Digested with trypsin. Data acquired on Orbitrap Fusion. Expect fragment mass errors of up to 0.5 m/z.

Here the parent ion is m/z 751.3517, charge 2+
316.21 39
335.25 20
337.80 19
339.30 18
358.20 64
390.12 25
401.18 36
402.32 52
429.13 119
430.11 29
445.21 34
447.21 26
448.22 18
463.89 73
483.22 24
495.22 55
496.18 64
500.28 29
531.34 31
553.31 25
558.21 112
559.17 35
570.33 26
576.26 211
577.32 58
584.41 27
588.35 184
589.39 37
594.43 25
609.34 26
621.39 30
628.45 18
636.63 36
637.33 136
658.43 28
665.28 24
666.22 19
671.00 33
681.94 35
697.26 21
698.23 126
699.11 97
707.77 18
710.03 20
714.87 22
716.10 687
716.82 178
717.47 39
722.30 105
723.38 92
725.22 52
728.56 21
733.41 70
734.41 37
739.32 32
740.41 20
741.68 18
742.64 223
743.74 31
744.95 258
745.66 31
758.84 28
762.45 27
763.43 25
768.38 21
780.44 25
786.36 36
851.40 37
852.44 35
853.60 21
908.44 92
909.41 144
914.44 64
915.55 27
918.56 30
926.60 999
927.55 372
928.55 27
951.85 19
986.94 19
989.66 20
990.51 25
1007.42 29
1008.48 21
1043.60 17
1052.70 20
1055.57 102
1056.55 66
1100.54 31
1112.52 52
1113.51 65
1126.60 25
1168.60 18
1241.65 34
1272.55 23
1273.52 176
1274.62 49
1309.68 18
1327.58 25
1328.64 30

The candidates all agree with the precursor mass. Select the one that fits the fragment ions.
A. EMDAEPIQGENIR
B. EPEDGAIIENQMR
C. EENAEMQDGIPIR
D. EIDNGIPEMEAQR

A, that is, EMDAEPIQGENIR.

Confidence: 0.99
Ion assignments:
b3-H2O: 358.20
y3: 402.32
b4-H2O: 429.13
b4-H2O 13C: 430.11
b4: 447.21
y4: 531.34
b5-H2O: 558.21
b5-H2O 13C: 559.17
y5-H2O: 570.33
b5: 576.26
b5 13C: 577.32
y5: 588.35
y5 13C: 589.39
y11++: 621.39
parent-H2O++: 742.64
b7-H2O: 768.38
b7: 786.36
y8-H2O: 908.44
b8: 914.44
b8 13C: 915.55
y8: 926.60
y8 13C: 927.55
y9: 1055.57
y9 13C: 1056.55
b10: 1100.54
y10: 1126.60
y11: 1241.65
b12: 1327.58